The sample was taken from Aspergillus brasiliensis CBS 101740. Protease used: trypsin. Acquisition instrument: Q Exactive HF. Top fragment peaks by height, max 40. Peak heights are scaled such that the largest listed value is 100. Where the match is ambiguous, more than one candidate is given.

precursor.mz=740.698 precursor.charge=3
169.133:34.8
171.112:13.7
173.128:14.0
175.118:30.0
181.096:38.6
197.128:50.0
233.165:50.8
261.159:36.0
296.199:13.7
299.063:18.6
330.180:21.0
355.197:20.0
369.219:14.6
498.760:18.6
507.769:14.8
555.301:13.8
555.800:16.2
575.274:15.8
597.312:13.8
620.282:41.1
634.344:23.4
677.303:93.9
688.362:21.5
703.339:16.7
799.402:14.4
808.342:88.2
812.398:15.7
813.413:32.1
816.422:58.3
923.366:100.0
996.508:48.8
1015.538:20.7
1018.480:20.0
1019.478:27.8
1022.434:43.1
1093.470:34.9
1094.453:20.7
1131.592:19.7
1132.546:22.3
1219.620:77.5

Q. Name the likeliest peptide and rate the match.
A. IPSAVGYQPTLAVDMGGMQER
Assignment confidence: high, 99%

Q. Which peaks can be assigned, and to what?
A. y1 (175.12), y5 (620.28), y6 (677.30), y7 (808.34), y8 (923.37), y9 (1022.43), y10 (1093.47), b7 (688.36), b8 (816.42), b8-NH3 (799.40), b10-H2O (996.51), internal AV (171.11), internal PSAV (355.20)